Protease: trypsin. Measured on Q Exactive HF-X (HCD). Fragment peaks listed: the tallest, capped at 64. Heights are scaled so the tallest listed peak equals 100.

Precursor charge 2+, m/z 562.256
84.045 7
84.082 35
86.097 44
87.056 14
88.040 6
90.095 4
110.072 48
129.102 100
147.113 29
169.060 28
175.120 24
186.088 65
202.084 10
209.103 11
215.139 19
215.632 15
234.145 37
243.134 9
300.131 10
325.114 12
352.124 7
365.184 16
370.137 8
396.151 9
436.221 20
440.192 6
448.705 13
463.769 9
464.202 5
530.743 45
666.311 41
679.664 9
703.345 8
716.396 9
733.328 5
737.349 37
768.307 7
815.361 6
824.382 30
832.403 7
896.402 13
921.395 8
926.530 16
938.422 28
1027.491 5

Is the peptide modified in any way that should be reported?
The answer is no.

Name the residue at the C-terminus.
Lysine, K.

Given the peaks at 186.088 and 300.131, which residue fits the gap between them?
The observed gap, 114.043, agrees with the residue mass of asparagine (N), 114.043.

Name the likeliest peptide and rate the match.
ANNSATEAMSK
Certainty: very strong

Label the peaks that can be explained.
m/z 147.113: y1
m/z 234.145: y2
m/z 365.184: y3
m/z 436.221: y4
m/z 666.311: y6
m/z 737.349: y7
m/z 824.382: y8
m/z 938.422: y9
m/z 186.088: b2
m/z 300.131: b3
m/z 129.102: y1-H2O
m/z 921.395: y9-NH3
m/z 169.060: b2-NH3
m/z 370.137: b4-NH3
m/z 440.192: b5-H2O
m/z 202.084: internal-NS
m/z 84.045: imm(E-H2O)
m/z 84.082: imm(K-NH3)
m/z 87.056: imm(N)

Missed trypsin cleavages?
Missed cleavages: none.

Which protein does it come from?
Desmoplakin (Dsp, E9Q557), residues 1529 to 1539.

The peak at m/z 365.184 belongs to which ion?
That's y3 at m/z 365.184, in other words the last 3 residues (MSK), charge 1+.

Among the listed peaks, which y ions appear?
y1, y2, y3, y4, y6, y7, y8 and y9.